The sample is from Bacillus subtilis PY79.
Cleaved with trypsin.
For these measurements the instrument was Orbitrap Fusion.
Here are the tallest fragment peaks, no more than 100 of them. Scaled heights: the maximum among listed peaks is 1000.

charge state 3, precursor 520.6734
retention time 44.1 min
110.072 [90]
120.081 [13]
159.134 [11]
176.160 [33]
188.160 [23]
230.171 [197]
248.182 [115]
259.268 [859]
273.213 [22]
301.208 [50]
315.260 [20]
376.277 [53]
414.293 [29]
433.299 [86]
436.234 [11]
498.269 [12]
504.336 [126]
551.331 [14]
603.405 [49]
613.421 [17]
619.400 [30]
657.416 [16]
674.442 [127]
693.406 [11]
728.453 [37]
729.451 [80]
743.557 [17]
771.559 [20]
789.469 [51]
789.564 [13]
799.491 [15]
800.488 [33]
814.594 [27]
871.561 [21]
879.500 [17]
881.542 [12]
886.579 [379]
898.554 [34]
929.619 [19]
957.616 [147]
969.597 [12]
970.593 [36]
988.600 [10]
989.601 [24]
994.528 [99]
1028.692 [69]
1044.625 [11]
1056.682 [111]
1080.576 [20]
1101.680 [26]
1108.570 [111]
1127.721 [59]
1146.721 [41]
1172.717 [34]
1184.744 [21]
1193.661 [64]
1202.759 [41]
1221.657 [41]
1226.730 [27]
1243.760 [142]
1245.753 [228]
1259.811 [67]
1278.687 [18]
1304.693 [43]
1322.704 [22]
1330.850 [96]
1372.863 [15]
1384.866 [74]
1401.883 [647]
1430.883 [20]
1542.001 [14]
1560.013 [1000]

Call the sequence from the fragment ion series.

A precursor at m/z 520.6734 with charge 3+ means a neutral mass of 1558.998 Da.

y fragments, read from the C-terminus, starting with one water and one proton (19.018):
y1 376.277: +357.259 = K(+229.16)
y2 433.299: +57.022 = G
y3 504.336: +71.037 = A
y4 603.405: +99.069 = V
y5 674.442: +71.037 = A
y6 789.469: +115.027 = D
y7 1146.721: +357.252 = K(+229.16)
y8 1259.811: +113.090 = L/I
Delta (MH+ - last y): 300.19 = A with the terminal +229.16

Start at 1.007 (a proton) and follow the b series from the N-terminus:
b1 301.208: +300.201 = A with the terminal +229.16
b2 414.293: +113.085 = L/I
b3 771.559: +357.266 = K(+229.16)
b4 886.579: +115.020 = D
b5 957.616: +71.037 = A
b6 1056.682: +99.066 = V
b7 1127.721: +71.039 = A
b8 1184.744: +57.023 = G
Gap from the last b ion to MH+ - H2O: 357.25 = K(+229.16)

So the match is [TMT6plex]-ALK[TMT6plex]DAVAGK[TMT6plex], and its mass works out to 1559.002 Da. Note that the steps do not separate L from I.

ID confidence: almost certain
Labelled peaks:
376.277	y1
433.299	y2
504.336	y3
603.405	y4
674.442	y5
789.469	y6
1146.721	y7
1259.811	y8
301.208	b1
414.293	b2
771.559	b3
886.579	b4
957.616	b5
1056.682	b6
1127.721	b7
1184.744	b8
657.416	y5-NH3
273.213	a1
743.557	a3
929.619	a5
1028.692	a6
1560.013	p
230.171	intact tag